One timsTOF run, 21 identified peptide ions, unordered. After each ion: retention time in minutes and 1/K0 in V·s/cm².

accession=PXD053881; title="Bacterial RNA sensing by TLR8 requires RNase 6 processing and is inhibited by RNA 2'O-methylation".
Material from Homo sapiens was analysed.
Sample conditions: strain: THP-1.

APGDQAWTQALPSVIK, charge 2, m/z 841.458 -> 1/K0 1.079, RT 75.5 min
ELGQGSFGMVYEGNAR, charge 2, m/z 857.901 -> 1/K0 1.066, RT 57.5 min
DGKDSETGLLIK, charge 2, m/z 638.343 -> 1/K0 0.926, RT 28.9 min
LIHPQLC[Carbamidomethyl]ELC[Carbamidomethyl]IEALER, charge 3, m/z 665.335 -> 1/K0 0.875, RT 74.5 min
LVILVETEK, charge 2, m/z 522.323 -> 1/K0 0.856, RT 48.8 min
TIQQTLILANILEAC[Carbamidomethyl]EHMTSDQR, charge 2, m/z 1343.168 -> 1/K0 1.473, RT 87.5 min
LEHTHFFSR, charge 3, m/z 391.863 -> 1/K0 0.729, RT 14.9 min
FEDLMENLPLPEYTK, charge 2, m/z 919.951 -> 1/K0 1.121, RT 84.2 min
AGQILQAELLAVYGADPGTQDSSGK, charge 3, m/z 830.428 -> 1/K0 1.053, RT 82.3 min
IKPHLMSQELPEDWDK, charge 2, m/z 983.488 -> 1/K0 1.160, RT 50.3 min
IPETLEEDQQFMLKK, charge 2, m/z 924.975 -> 1/K0 1.176, RT 56.9 min
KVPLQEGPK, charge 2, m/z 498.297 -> 1/K0 0.840, RT 8.2 min
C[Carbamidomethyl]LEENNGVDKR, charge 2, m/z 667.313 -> 1/K0 0.966, RT 6.8 min
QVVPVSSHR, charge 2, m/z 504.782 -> 1/K0 0.836, RT 7.7 min
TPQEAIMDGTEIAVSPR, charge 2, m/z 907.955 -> 1/K0 1.112, RT 64.3 min
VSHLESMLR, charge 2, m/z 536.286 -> 1/K0 0.875, RT 25.4 min
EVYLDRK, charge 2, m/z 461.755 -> 1/K0 0.799, RT 8.4 min
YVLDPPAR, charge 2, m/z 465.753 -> 1/K0 0.802, RT 29.4 min
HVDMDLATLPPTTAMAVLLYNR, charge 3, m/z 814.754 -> 1/K0 0.948, RT 89.0 min
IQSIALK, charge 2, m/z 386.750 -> 1/K0 0.737, RT 24.4 min
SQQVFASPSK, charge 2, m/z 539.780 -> 1/K0 0.852, RT 14.6 min